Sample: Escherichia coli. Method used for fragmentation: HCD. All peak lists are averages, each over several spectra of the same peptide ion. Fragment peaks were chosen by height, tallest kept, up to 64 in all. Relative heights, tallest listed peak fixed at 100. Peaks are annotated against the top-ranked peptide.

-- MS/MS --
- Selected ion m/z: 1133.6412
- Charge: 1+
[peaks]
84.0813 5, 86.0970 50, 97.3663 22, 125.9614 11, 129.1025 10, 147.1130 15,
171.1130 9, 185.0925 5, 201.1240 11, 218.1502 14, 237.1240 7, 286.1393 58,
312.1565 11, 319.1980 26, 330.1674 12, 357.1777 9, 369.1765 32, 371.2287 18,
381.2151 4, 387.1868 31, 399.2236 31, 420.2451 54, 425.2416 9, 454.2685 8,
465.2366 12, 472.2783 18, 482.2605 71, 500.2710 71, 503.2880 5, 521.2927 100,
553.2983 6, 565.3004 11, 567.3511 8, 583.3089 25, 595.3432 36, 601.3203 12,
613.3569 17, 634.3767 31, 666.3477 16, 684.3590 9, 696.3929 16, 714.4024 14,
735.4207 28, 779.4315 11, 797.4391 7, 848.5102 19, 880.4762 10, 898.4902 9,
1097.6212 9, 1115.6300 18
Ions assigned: 84.0813: imm(K-NH3), 86.0970: imm(L/I), 129.1025: y1-H2O, 147.1130: y1, 171.1130: b2, 218.1502: y2, 286.1393: b3, 312.1565: internal DIT-H2O, 319.1980: y3, 330.1674: internal DIT, 371.2287: a4, 399.2236: b4, 420.2451: y4, 472.2783: a5, 482.2605: b5-H2O, 500.2710: b5, 521.2927: y5, 595.3432: b6-H2O, 613.3569: b6, 634.3767: y6, 696.3929: b7-H2O, 714.4024: b7, 735.4207: y7, 797.4391: b8-H2O, 848.5102: y8, 898.4902: b9-H2O, 1115.6300: precursor-H2O
Proposed sequence: GLDITITTTAK
ID confidence: 99%
Alternatives: n/a
PTMs: none | Formula: C49H88N12O18 | Monoisotopic mass: 1132.6340 Da | Protein: Large ribosomal subunit protein uL5 (rplE, P62399) | Protein positions: 151-161